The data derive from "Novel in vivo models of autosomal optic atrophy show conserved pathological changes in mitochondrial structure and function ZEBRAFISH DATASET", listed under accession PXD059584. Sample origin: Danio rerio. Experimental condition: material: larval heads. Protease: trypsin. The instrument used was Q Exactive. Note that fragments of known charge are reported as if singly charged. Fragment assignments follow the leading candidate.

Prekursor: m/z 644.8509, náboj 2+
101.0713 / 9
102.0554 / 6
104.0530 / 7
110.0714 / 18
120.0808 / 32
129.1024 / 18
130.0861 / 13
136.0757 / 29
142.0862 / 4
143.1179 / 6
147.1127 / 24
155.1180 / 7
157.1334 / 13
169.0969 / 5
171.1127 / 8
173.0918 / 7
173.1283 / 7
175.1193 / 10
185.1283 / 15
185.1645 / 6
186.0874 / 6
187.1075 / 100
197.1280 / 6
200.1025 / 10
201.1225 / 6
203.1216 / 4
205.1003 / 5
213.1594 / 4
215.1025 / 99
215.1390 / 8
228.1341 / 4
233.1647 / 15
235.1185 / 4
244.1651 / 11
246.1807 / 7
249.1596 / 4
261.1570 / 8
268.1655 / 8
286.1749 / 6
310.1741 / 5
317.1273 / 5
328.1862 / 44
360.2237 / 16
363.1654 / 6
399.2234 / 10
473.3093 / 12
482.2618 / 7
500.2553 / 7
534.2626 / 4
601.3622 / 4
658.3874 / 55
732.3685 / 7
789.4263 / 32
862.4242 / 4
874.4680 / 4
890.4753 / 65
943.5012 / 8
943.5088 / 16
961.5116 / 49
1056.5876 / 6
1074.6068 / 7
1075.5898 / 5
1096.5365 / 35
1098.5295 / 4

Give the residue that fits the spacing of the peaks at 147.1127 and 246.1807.
The separation is 99.0680, consistent with valine (V) at residue mass 99.0684.

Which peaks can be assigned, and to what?
ion	m/z
immonium Q	101.0713
immonium M	104.0530
y1-H2O	129.1024
y1-NH3	130.0861
y1	147.1127
internal-LA-CO	157.1334
internal-AT	173.0918
internal-LA	185.1283
internal-VL-CO	185.1645
internal-GQ	186.0874
a2	187.1075
internal-VL	213.1594
b2	215.1025
internal-LN	228.1341
y2	246.1807
internal-LAT-H2O	268.1655
internal-LAT	286.1749
b3-H2O	310.1741
internal-MGQ	317.1273
b3	328.1862
y3	360.2237
b4	399.2234
y4	473.3093
b5-H2O	482.2618
y5	601.3622
y6	658.3874
y7	789.4263
y8	890.4753
y9-H2O	943.5012
y9	961.5116
y10-H2O	1056.5876

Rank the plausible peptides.
#1 DVLATMGQLNVK (almost certain)

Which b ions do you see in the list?
b2, b3 and b4.

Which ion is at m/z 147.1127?
Identity of m/z 147.1127: y1 - the last residue (K), charge 1+.

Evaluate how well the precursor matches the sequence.
m/z (calc) = 644.8501; error = +1.2 ppm.